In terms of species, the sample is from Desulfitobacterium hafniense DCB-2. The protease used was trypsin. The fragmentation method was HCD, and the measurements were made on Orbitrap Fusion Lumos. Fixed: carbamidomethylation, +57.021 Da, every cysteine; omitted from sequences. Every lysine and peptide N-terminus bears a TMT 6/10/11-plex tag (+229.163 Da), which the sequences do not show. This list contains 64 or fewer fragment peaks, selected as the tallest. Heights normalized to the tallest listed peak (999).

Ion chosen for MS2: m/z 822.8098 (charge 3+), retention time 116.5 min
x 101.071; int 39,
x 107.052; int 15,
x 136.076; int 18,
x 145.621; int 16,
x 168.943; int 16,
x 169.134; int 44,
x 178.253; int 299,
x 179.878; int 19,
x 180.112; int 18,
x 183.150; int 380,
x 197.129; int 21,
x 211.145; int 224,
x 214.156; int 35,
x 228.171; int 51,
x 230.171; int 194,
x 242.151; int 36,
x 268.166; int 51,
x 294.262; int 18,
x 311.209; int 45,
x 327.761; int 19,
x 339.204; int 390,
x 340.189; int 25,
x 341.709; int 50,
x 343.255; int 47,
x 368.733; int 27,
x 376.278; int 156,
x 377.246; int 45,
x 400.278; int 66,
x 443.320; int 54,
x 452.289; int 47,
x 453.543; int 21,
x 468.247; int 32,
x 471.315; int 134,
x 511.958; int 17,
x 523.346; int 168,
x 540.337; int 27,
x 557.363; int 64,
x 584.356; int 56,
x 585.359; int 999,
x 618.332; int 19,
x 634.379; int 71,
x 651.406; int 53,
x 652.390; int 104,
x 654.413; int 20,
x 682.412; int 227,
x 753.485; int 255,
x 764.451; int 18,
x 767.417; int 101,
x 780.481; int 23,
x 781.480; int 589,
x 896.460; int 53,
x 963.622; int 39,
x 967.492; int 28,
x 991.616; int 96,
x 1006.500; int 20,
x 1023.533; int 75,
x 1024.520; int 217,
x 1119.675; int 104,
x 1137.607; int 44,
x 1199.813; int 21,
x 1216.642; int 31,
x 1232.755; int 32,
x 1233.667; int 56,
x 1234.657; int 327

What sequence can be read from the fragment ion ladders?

Precursor neutral mass is 2465.408 Da (m/z 822.8098, charge state 3+).

Take water plus a proton (19.018) as the start and read the y series from the C-terminus:
y1 376.278: +357.260 = K(+229.16)
y2 523.346: +147.068 = F
y3 652.390: +129.044 = a gap consistent with E
y4 767.417: +115.027 = D
y5 896.460: +129.043 = E
y6 967.492: +71.032 = A
y7 1024.520: +57.028 = G
y8 1137.607: +113.087 = L/I
y9 1234.657: +97.050 = P
Gap between the last y ion and the whole peptide (MH+): 1231.76 = a gap that this step does not resolve

Start at 1.007 (a proton) and follow the b series from the N-terminus:
b1 343.255: +342.248 = L/I with the terminal +229.16
b2 400.278: +57.023 = G
b3 471.315: +71.037 = A
b4 585.359: +114.044 = N
b5 682.412: +97.053 = P
b6 781.480: +99.068 = V
b8 991.616: +210.136 = a gap consistent with L/I + P
b9 1119.675: +128.059 = Q
b10 1232.755: +113.080 = L/I

Result: LGANPV(210.136 Da)QLPLGAED(129.044 Da)FK, incomplete where a mass is shown. I and L are not distinguished.

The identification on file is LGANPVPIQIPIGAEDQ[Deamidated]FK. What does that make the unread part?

210.136 Da is PI, whose residues add up to 210.137.
129.044 Da is Q[Deamidated], whose residues add up to 129.043.
Calculated mass 2465.394 Da; observed 2465.408 Da.

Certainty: highly likely, 95%
Annotation:
  101.071 Q immonium
  169.134 PV-CO internal
  183.150 PI-CO internal
  197.129 PV internal
  211.145 PI internal
  214.156 IQ-CO internal
  230.171 cleaved tag
  242.151 IQ internal
  268.166 PIG internal
  339.204 PIQ internal
  343.255 b_1
  376.278 y_1
  400.278 b_2
  443.320 a_3
  452.289 PIQI internal
  468.247 PIGAE internal
  471.315 b_3
  523.346 y_2
  557.363 a_4
  585.359 b_4
  634.379 y_3-H2O
  652.390 y_3
  654.413 a_5
  682.412 b_5
  753.485 a_6
  764.451 b_6-NH3
  767.417 y_4
  781.480 b_6
  896.460 y_5
  963.622 a_8
  967.492 y_6
  991.616 b_8
  1006.500 y_7-H2O
  1024.520 y_7
  1119.675 b_9
  1137.607 y_8
  1216.642 y_9-H2O
  1232.755 b_10
  1234.657 y_9